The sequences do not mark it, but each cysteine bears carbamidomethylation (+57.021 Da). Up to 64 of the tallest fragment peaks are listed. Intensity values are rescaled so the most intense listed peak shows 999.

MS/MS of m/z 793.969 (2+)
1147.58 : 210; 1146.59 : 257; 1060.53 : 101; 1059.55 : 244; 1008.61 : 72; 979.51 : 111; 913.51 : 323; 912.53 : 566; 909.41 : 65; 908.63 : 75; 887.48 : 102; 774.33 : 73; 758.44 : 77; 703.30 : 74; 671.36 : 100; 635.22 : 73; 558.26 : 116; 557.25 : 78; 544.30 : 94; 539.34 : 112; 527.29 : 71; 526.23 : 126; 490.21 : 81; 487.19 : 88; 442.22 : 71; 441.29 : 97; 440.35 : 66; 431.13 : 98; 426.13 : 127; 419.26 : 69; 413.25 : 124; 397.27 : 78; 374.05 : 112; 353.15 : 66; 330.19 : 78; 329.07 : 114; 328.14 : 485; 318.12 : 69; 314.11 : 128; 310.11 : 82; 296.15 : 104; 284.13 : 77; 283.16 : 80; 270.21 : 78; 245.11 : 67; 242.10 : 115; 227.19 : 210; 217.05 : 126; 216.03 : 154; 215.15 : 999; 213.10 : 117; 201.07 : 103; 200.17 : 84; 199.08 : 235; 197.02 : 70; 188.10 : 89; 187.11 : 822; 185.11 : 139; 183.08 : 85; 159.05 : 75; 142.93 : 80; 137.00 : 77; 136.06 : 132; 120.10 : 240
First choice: TIILSFPFELAISK[Label:13C(6)15N(2)] 99%
Chemical formula: C71[13C]6H123N13[15N]2O20 | Calculated monoisotopic mass: 1585.9211 Da | Share of listed intensity explained: 52% | From protein: Actin-related protein 2/3 complex subunit 2 (ARC35, P53731) | Position in protein: 125-138 | Taxon: Saccharomyces cerevisiae | Residues whose order the peaks leave open: T1-I2, P7-E9, A11-I12, S13-K14
Matched peaks:
215.15,b2
187.11,a2
912.53,y8
328.14,b3
913.51,y8 isotope
1146.59,y10
1059.55,y9
120.10,immonium F
1147.58,y10 isotope
426.13,y4
413.25,a4
242.10,y2
539.34,y5
1060.53,y9 isotope
441.29,b4
310.11,b3-18
197.02,b2-18

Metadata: The sample originates from Saccharomyces cerevisiae. Experimental condition: material: chromatin fraction. Cleaved with trypsin. Acquisition details: instrument Orbitrap Fusion, fragmentation HCD. Fragment tolerance: 0.5 m/z.